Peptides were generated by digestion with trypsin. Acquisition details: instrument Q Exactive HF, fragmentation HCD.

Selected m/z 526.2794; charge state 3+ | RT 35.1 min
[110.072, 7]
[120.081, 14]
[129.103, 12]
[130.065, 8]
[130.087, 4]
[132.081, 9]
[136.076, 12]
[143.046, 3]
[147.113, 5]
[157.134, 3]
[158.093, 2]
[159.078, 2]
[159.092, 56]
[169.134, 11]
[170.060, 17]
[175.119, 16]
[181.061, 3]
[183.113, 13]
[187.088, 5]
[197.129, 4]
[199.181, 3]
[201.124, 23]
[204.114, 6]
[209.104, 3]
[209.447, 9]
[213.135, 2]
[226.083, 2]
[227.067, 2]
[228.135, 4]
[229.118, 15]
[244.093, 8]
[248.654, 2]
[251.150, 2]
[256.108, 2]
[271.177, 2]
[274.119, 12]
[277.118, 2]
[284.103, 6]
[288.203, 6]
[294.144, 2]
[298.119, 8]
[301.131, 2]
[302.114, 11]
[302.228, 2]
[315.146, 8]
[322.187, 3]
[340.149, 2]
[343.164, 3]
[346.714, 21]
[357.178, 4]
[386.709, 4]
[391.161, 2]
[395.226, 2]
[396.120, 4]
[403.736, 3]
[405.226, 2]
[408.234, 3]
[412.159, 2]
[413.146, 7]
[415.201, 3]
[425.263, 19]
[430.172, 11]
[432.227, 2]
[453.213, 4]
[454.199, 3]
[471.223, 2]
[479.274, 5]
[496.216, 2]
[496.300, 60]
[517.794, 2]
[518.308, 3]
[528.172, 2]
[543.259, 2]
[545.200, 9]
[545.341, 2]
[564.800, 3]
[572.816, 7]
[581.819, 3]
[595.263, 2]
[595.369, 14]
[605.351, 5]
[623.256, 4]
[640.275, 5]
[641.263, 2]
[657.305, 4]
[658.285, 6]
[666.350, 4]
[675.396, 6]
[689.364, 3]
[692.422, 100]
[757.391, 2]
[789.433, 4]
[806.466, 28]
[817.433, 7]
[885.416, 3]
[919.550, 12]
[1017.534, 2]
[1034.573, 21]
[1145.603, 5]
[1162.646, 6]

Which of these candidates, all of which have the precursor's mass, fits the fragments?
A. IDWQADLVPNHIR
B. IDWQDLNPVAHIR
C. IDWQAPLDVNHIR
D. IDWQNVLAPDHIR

Best fit: B
Compare the matched b and y ions: 11 for A, 21 for B, 11 for C and 12 for D.

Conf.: 99%
Identified fragments: 175.119 y1; 288.203 y2; 425.263 y3; 213.135 y3++; 496.300 y4; 248.654 y4++; 595.369 y5; 692.422 y6; 346.714 y6++; 806.466 y7; 403.736 y7++; 919.550 y8; 1034.573 y9; 517.794 y9++; 1162.646 y10; 581.819 y10++; 229.118 b2; 415.201 b3; 543.259 b4; 658.285 b5; 885.416 b7; 158.093 y1-NH3; 271.177 y2-NH3; 408.234 y3-NH3; 479.274 y4-NH3; 675.396 y6-NH3; 789.433 y7-NH3; 395.226 y7-NH3++; 1145.603 y10-NH3; 572.816 y10-H2O++; 666.350 y11-NH3++; 640.275 b5-H2O; 641.263 b5-NH3; 201.124 a2; 169.134 int(PV-CO); 197.129 int(PV); 209.104 int(AH); 228.135 int(LN); 244.093 int(QD); 251.150 int(HI); 274.119 int(DW-CO); 302.114 int(DW); 315.146 int(WQ); 322.187 int(AHI); 343.164 int(DLN); 357.178 int(QDL); 405.226 int(PVAH); 430.172 int(DWQ); 471.223 int(QDLN); 518.308 int(PVAHI); 545.200 int(DWQD); 110.072 imm. H; 159.092 imm. W